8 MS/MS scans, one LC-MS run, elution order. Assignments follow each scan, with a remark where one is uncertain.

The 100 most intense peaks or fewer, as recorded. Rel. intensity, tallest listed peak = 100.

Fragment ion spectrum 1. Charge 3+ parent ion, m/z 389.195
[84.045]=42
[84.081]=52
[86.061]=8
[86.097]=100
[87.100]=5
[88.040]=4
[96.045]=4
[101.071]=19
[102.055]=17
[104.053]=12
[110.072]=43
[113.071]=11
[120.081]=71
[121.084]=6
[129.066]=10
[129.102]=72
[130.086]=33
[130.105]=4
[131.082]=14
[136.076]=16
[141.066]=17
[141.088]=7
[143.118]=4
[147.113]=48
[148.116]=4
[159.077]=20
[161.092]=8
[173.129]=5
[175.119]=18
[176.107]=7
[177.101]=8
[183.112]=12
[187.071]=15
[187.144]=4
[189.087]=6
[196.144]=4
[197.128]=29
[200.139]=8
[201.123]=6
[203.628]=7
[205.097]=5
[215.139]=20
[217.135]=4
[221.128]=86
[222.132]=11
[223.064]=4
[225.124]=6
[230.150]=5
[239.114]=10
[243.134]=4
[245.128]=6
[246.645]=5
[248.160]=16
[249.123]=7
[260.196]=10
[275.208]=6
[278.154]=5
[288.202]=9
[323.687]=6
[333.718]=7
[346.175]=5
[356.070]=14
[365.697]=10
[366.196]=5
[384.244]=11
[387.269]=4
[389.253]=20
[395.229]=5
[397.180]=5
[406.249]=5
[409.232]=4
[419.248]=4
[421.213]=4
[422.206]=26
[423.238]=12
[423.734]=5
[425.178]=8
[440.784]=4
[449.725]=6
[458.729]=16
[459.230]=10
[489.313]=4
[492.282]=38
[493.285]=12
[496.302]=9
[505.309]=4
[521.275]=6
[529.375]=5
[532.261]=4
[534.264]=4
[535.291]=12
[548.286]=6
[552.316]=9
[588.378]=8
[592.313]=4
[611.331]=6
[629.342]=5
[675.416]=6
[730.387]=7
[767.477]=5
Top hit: no confident match
Measured neutral mass: 1164.563 Da

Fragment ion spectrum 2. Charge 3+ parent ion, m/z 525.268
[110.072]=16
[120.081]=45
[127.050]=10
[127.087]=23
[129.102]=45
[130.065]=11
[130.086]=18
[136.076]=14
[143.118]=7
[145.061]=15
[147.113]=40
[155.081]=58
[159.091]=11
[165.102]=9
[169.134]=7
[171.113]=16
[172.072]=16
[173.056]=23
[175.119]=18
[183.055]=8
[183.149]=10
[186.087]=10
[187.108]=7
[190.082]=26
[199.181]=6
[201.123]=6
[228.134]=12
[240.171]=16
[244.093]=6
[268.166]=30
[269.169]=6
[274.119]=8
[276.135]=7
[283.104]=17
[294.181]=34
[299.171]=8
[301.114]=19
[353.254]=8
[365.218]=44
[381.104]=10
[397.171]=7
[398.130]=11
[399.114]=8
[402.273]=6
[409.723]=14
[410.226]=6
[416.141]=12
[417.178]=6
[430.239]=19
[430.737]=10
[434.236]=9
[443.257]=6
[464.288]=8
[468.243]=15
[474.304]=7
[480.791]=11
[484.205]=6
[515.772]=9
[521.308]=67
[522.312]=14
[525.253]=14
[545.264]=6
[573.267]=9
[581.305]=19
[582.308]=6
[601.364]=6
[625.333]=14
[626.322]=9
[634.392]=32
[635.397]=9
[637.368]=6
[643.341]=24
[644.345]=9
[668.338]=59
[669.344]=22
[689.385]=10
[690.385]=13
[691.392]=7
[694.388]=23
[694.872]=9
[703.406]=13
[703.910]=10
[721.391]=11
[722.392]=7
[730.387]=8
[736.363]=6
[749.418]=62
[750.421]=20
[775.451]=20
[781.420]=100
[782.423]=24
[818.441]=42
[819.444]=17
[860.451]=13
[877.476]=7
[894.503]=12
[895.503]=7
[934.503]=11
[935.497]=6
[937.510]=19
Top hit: unidentified
Measured neutral mass: 1572.782 Da
Some peaks fit a peptide that may have been co-isolated: GPILSFASTR, 2+, precursor 524.79. Ions: b2 (155.08); y1 (175.12); b3 (268.17); y4 (434.24); y5 (581.31); y6 (668.34); y7 (781.42); y8 (894.50)

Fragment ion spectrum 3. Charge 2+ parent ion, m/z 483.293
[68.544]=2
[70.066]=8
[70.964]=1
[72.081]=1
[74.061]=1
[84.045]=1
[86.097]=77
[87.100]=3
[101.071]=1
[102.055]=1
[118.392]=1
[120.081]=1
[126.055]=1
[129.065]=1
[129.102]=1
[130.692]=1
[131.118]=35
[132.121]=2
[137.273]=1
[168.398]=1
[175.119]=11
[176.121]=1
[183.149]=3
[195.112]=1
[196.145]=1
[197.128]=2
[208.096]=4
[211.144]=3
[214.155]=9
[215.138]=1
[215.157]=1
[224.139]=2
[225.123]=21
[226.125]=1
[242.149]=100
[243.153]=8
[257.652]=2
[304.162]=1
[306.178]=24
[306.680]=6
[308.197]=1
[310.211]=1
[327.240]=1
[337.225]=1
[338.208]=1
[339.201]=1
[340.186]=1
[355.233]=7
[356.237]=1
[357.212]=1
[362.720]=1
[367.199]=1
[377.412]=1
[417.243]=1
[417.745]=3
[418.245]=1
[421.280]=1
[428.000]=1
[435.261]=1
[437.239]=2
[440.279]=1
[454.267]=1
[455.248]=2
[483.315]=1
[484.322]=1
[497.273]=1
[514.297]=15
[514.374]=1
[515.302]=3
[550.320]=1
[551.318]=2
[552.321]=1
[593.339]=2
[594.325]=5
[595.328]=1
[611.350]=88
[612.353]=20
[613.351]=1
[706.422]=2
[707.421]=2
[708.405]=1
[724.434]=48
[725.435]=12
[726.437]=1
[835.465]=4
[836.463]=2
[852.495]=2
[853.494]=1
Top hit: none found
Measured neutral mass: 964.571 Da

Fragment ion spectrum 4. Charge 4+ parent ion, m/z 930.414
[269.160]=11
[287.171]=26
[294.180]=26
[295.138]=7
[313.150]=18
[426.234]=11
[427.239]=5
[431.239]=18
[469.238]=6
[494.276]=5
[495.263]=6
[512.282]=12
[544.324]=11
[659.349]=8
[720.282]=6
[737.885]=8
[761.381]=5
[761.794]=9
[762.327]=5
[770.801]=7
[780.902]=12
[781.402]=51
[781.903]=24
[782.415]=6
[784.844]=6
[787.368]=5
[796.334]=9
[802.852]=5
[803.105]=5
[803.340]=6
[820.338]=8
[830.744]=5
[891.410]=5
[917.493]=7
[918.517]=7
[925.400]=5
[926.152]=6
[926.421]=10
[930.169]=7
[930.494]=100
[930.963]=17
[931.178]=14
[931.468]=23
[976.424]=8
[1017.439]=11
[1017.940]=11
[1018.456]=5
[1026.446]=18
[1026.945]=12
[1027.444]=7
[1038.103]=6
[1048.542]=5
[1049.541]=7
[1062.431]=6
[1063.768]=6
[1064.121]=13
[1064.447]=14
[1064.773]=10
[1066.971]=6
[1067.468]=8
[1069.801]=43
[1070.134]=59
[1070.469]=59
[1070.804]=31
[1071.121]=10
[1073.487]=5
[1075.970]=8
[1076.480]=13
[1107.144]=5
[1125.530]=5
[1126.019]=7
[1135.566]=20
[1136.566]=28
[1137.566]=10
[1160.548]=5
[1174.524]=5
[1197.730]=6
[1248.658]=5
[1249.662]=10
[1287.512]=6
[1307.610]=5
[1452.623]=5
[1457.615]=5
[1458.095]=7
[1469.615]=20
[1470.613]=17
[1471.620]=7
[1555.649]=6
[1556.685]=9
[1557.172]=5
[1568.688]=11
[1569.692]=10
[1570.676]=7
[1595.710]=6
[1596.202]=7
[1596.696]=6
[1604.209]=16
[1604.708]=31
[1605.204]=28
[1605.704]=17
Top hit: no peptide assigned
Measured neutral mass: 3717.627 Da

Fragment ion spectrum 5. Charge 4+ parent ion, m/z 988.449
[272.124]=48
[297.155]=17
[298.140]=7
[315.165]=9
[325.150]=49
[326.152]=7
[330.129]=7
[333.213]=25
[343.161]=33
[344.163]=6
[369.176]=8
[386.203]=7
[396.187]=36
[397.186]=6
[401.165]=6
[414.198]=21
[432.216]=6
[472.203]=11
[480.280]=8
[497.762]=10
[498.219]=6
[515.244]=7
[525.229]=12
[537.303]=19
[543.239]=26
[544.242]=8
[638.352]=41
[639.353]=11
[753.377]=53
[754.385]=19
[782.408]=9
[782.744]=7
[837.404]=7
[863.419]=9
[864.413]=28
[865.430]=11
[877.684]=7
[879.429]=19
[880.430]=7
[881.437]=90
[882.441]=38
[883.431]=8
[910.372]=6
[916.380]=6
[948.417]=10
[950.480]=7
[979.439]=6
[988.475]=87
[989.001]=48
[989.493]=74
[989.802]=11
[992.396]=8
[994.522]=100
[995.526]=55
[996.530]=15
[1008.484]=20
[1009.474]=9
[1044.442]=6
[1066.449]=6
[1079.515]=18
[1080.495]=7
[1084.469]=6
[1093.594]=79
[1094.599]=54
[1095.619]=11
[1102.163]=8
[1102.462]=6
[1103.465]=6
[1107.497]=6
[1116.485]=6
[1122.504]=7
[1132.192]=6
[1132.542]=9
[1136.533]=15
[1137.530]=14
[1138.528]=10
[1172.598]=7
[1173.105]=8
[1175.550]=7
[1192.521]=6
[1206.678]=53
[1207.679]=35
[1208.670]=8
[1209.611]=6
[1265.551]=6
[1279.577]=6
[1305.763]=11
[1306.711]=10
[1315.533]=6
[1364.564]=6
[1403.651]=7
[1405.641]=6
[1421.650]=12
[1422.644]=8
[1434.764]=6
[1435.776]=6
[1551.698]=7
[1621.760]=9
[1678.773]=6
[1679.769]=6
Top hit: unidentified
Measured neutral mass: 3949.767 Da

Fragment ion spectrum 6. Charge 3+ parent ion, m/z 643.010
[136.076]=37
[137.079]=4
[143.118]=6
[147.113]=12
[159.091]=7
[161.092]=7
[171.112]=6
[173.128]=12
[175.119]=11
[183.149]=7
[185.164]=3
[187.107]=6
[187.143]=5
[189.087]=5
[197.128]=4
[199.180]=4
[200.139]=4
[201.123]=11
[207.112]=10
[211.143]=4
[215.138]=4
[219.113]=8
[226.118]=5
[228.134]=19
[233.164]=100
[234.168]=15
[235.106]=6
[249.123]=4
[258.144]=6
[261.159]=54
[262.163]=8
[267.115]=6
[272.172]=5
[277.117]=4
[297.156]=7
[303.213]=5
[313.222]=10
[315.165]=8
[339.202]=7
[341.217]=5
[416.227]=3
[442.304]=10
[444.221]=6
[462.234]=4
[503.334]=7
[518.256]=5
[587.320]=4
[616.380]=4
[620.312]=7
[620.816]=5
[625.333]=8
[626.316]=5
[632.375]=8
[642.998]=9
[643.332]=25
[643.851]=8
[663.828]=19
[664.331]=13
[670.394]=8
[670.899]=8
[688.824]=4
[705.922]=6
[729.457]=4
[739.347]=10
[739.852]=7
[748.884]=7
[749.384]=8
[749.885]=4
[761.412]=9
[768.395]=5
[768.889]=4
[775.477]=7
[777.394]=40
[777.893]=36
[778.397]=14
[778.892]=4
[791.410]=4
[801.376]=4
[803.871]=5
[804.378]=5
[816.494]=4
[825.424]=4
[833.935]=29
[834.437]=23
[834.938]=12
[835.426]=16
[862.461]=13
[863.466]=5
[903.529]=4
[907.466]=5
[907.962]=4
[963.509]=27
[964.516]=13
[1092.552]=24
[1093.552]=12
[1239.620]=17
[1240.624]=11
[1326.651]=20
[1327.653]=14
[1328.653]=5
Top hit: unidentified
Measured neutral mass: 1926.008 Da

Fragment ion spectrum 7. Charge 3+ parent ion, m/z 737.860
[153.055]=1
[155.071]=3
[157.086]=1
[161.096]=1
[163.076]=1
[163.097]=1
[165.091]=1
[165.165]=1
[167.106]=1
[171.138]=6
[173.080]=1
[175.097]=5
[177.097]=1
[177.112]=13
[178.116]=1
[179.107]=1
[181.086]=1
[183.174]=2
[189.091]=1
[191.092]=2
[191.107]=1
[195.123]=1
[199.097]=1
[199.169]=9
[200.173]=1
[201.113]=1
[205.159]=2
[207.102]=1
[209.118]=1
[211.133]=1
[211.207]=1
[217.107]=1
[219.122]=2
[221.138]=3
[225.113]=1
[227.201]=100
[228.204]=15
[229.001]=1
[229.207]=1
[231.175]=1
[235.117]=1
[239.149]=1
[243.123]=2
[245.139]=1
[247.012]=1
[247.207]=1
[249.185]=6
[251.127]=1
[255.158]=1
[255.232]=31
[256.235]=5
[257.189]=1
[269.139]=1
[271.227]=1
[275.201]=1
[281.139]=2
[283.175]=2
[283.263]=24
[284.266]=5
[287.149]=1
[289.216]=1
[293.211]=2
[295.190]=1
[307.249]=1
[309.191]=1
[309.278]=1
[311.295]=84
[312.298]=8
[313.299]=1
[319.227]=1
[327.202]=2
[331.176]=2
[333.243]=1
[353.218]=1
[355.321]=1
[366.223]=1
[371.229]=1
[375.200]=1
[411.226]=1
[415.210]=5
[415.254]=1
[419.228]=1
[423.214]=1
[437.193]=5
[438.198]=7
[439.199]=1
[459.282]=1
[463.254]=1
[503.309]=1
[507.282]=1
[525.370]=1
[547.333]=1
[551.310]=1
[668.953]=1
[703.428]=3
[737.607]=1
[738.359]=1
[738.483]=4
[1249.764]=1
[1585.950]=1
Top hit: no reliable match
Measured neutral mass: 2210.558 Da

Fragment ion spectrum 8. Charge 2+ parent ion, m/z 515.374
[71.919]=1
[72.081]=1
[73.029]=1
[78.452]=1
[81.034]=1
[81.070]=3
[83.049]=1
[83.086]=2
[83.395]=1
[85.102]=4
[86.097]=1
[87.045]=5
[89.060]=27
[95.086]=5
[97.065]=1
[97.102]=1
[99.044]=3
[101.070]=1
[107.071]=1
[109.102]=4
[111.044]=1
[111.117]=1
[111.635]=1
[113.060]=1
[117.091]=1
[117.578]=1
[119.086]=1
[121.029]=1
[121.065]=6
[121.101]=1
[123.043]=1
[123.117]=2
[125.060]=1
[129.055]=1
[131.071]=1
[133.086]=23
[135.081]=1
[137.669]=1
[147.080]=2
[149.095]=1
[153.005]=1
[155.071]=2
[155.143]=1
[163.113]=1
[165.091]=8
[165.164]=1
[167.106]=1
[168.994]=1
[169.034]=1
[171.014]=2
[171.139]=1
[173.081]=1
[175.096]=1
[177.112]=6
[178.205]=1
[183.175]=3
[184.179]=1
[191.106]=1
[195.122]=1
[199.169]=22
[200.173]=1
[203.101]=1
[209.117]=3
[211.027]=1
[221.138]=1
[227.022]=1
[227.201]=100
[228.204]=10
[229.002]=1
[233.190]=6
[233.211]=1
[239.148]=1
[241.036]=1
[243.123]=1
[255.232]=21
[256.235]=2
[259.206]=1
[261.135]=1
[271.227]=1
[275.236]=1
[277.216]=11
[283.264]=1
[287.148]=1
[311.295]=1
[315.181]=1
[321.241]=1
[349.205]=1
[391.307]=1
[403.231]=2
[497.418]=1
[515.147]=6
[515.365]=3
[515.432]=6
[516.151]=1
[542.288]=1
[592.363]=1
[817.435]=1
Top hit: no peptide assigned
Measured neutral mass: 1028.733 Da

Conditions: Organisms in this study: Homo sapiens and Mus musculus. enzyme=trypsin. Source instrument: Q Exactive.